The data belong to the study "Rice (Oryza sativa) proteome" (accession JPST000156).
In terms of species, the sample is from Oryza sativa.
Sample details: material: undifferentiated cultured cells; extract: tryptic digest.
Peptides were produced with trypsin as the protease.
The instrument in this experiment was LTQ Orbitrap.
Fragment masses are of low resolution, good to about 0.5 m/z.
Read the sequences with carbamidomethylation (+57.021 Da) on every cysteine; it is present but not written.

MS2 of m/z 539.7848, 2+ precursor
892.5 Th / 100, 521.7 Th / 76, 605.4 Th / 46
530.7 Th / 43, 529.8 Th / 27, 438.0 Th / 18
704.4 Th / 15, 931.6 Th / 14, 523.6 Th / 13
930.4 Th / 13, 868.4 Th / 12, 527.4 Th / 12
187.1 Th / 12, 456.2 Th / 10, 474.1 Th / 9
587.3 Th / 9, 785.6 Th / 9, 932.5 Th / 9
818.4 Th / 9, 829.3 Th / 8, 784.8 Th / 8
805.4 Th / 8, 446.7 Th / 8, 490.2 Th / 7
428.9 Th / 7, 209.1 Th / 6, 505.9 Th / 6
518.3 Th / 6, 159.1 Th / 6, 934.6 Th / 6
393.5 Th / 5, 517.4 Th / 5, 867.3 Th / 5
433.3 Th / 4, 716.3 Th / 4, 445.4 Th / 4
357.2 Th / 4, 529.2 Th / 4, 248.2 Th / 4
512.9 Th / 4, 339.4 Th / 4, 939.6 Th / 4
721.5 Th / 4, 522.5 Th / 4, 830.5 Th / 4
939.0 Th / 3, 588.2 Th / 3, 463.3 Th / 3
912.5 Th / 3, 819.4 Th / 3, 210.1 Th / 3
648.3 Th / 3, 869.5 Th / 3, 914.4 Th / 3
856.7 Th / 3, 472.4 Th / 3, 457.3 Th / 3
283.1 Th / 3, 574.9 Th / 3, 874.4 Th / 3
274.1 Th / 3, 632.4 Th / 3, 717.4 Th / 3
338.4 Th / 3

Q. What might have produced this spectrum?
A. SVSTVSELEK 99%

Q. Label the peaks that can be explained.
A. 159.1 -> a(2) | 187.1 -> b(2) | 274.1 -> b(3) | 357.2 -> b(4)-H2O | 456.2 -> b(5)-H2O | 457.3 -> b(5)-H2O M+1 | 518.3 -> y(4) | 530.7 -> precursor-H2O(2+) | 587.3 -> y(5)-H2O | 605.4 -> y(5) | 704.4 -> y(6) | 805.4 -> y(7) | 874.4 -> y(8)-H2O | 892.5 -> y(8) | 914.4 -> b(9)-H2O | 932.5 -> b(9)

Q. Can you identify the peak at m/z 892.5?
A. m/z 892.5 is due to y(8), that is, the last 8 residues (STVSELEK), charge 1+.

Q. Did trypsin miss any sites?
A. Zero.

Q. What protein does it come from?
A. Structural maintenance of chromosomes protein (Os01g0904400, Q0JGU1), residues 767 to 776 (other genes whose proteins hold it: 1).